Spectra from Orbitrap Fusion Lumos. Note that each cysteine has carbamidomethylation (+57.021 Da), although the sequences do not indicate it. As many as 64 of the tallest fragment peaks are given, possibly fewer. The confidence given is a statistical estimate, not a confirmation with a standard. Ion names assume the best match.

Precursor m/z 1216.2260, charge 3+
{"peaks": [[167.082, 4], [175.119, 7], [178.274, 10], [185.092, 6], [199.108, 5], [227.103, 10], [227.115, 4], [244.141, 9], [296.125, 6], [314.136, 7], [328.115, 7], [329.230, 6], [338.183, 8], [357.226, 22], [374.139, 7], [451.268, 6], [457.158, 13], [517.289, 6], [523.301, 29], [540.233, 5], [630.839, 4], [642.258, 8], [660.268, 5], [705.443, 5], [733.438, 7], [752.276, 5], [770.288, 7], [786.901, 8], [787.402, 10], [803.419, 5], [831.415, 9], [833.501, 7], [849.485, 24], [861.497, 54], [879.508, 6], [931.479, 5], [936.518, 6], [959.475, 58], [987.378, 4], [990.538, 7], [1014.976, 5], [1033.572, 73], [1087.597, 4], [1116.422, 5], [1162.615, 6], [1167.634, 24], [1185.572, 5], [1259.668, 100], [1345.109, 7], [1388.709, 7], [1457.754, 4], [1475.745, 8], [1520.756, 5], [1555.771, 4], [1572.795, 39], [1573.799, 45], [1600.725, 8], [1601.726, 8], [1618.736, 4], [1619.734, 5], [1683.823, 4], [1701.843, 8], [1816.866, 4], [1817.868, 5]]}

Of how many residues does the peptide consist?
Residues: 32.

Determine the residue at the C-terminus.
That is arginine (R).

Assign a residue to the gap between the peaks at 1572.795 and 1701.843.
The interval measures 129.048 and matches glutamate (E), residue mass 129.043.

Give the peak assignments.
167.082 [int(PS-H2O)] | 175.119 [y1+] | 185.092 [int(PS)] | 199.108 [int(TP)] | 227.103 [int(PE)] | 227.115 [b2-NH3+] | 244.141 [b2+] | 296.125 [int(TPD-H2O)] | 314.136 [int(TPD)] | 328.115 [int(PDD)] | 329.230 [a3+] | 338.183 [y2+] | 357.226 [b3+] | 374.139 [int(PEM(+15.99))] | 451.268 [y3+] | 457.158 [int(PDDE)] | 517.289 [y9++] | 523.301 [b5-H3PO4+] | 540.233 [int(PSEPE)] | 660.268 [int(PEM(+15.99)QGT)] | 733.438 [b7-H3PO4+] | 786.901 [y14++] | 787.402 [y14++ isotope] | 803.419 [a7+] | 831.415 [b7+] | 849.485 [y7+] | 861.497 [b8-H3PO4+] | 931.479 [a8+] | 936.518 [y8+] | 959.475 [b8+] | 1014.976 [y18++] | 1033.572 [y9+] | 1087.597 [b10-H3PO4+] | 1162.615 [y10+] | 1185.572 [b10+] | 1259.668 [y11+] | 1388.709 [y12+] | 1475.745 [y13+] | 1520.756 [b14-H3PO4+] | 1555.771 [y14-NH3+] | 1572.795 [y14+] | 1573.799 [y14+ isotope] | 1600.725 [b14-H2O+] | 1601.726 [b14-H2O+ isotope] | 1618.736 [b14+] | 1619.734 [b14+ isotope] | 1683.823 [y15-H2O+] | 1701.843 [y15+] | 1816.866 [y16+] | 1817.868 [y16+ isotope]

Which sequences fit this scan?
SRIPS(+79.97)PLQPEM(+15.99)QGTPDDEPSEPEPSPSTLIYR (near certain, 99%)

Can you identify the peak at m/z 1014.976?
The m/z 1014.976 peak is y18++, meaning the last 18 residues (PDDEPSEPEPSPSTLIYR), charge 2+.

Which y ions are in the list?
y1, y2, y3, y7, y8, y9, y10, y11, y12, y13, y14, y15, y16 and y18.